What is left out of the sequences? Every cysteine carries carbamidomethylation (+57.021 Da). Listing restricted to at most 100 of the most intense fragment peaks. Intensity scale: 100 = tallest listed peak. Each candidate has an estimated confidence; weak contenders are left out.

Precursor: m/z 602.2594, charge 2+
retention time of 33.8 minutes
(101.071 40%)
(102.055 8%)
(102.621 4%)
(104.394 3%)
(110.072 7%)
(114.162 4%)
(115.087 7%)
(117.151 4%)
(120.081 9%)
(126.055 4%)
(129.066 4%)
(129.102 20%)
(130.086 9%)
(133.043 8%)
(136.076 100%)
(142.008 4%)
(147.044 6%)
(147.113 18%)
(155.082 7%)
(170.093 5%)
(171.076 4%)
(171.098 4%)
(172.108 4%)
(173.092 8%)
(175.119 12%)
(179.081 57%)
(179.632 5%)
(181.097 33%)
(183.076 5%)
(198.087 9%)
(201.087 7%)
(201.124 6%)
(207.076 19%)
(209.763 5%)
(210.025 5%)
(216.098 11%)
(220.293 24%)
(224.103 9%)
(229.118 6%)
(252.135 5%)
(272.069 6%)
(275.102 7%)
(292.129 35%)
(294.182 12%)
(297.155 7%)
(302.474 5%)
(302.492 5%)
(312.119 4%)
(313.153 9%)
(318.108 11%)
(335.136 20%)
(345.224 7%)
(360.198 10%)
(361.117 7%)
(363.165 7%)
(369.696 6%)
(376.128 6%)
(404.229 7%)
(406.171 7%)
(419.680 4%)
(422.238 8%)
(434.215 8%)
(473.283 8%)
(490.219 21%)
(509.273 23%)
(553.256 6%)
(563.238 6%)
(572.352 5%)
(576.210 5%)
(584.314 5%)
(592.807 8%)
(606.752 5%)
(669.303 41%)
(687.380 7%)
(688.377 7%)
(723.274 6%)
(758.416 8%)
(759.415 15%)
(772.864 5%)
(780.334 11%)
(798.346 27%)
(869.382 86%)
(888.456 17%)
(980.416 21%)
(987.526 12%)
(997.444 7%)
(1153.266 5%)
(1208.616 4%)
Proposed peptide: (+43.01)-YQAECSQFK
Match confidence: good
Elemental formula: C51H74N14O18S | Calculated mass: 1202.5026 Da | Error: +1.3 ppm | Intensity explained: 60% | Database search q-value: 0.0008 | Source protein: Desmoplakin (DSP, P15924) | Position in protein: 1065-1073 | Protein's organism: Homo sapiens | Measured neutral mass: 1202.504 Da | Residues whose order the peaks leave open: none
Peak annotations: 147.11 y1 | 294.18 y2 | 422.24 y3 | 509.27 y4 | 669.30 y5 | 798.35 y6 | 869.38 y7 | 997.44 y8 | 207.08 b1 | 335.14 b2 | 406.17 b3 | 129.10 y1-H2O | 130.09 y1-NH3 | 404.23 y3-H2O | 780.33 y6-H2O | 980.42 y8-NH3 | 490.22 y8-H2O++ | 318.11 b2-NH3 | 179.08 a1 | 173.09 internal AE-CO | 183.08 internal AE-H2O | 198.09 internal SQ-H2O | 201.09 internal AE | 216.10 internal SQ | 361.12 internal AEC | 363.17 internal SQF | 376.13 internal CSQ | 101.07 immonium Q | 102.06 immonium E | 120.08 immonium F | 133.04 immonium C(cam) | 136.08 immonium Y

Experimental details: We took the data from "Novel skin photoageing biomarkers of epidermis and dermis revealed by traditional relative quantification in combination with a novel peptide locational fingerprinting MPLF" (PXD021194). The sample material stems from Homo sapiens. Experimental condition: material: skin epidermis. The enzyme used for digestion was trypsin. Spectra were recorded on Q Exactive using HCD fragmentation.